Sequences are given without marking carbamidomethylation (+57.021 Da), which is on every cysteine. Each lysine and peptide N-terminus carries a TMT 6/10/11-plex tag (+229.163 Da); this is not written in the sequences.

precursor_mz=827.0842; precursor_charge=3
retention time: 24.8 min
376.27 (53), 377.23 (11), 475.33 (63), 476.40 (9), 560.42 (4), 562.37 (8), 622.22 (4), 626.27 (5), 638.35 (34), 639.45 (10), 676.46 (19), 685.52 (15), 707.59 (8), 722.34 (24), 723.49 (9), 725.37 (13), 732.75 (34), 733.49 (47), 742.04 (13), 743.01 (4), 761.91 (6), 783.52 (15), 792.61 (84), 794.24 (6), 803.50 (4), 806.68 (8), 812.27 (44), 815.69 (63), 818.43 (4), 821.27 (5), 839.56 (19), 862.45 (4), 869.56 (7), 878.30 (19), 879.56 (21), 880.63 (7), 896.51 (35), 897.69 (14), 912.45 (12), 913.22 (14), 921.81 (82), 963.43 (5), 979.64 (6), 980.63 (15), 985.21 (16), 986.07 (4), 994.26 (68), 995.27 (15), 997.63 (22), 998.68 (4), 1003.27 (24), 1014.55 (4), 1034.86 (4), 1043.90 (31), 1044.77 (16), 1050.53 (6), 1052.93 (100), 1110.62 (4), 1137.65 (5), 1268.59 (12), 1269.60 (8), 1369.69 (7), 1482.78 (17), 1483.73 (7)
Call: FGQCPGSSSMTLTGNSYVK
Confidence: confident
Next best: none close
PTMs: only the fixed ones
Elemental formula: C101[13C]8H173N25[15N]2O34S2
Theoretical neutral mass: 2478.2289 Da
Precursor error: +0.8 ppm
Backbone bonds with an ion: 14 of 18
Source protein: Protocadherin Fat 1 (FAT1, Q14517)
Organism: Homo sapiens
Precursor neutral mass: 2478.231 Da
Order not fixed by the main ion series: F1-Q3, P5-S7
Explained peaks: y1 = 376.27, y2 = 475.33, y2 13C = 476.40, b9-H2O 2+ = 560.42, b3 = 562.37, y3 = 638.35, y3 13C = 639.45, b11-H2O 2+ = 676.46, b11 2+ = 685.52, b4 = 722.34, b4 13C = 723.49, y4 = 725.37, b12-H2O 2+ = 732.75, b12 2+ = 742.04, b13-H2O 2+ = 783.52, b13 2+ = 792.61, y5 = 839.56, b15 2+ = 878.30, y15 2+ = 879.56, y6 = 896.51, y6 13C = 897.69, b16-H2O 2+ = 912.45, b16 2+ = 921.81, b7 = 963.43, b17-H2O 2+ = 994.26, y7 = 997.63, y7 13C = 998.68, b17 2+ = 1003.27, y17-H2O 2+ = 1014.55, b8 = 1050.53, b18 2+ = 1052.93, y8 = 1110.62, b9 = 1137.65, b10 = 1268.59, b10 13C = 1269.60, b11 = 1369.69, b12 = 1482.78, b12 13C = 1483.73

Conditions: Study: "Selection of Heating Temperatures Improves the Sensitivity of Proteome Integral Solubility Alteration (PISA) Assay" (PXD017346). Origin (species): Homo sapiens. Recorded for this sample: material: cell line lysate. Protease used: trypsin. The instrument was Orbitrap Fusion, and the fragmentation method was CID. Fragment tolerance: 0.5 m/z.